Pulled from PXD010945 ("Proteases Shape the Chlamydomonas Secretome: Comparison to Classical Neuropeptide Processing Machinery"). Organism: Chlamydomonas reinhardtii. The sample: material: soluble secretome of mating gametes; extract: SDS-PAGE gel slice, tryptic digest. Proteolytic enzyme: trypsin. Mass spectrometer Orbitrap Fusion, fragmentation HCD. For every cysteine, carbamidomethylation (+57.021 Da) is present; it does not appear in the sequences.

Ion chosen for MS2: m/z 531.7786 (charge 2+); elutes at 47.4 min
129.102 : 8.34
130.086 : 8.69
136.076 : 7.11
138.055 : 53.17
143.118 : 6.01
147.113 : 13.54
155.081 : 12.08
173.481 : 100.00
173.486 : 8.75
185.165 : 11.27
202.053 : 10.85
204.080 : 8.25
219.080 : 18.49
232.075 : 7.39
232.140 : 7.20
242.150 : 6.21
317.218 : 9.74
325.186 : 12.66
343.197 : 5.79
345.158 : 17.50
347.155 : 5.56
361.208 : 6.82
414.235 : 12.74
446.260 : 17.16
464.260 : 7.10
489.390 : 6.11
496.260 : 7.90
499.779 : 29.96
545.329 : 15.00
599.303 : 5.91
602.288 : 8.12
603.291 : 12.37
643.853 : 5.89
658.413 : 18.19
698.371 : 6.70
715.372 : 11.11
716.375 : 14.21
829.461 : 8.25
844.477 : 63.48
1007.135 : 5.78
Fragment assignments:
y1: 147.113
y3: 317.218
y4: 446.260
y5: 545.329
y6: 658.413
y8: 844.477
y9++: 496.260
b2: 219.080
y1-H2O: 129.102
y1-NH3: 130.086
y9-CH4SO++: 464.260
b2-CH4SO: 155.081
precursor-CH4SO++: 499.779
Leading candidate: AM(+15.99)GELVEAVK
Est. probability: 99%
Next best: none in contention
Elemental formula: C45H79N11O16S
Theoretical neutral mass: 1061.5427 Da
Precursor error: -0.0 ppm
Matched intensity: 38%
Bonds covered: 7 of 9
Source protein: DUF1499 domain-containing protein (CHLRE_11g468750v5, A8JC47)
Organism: Chlamydomonas reinhardtii
Neutral mass: 1061.543 Da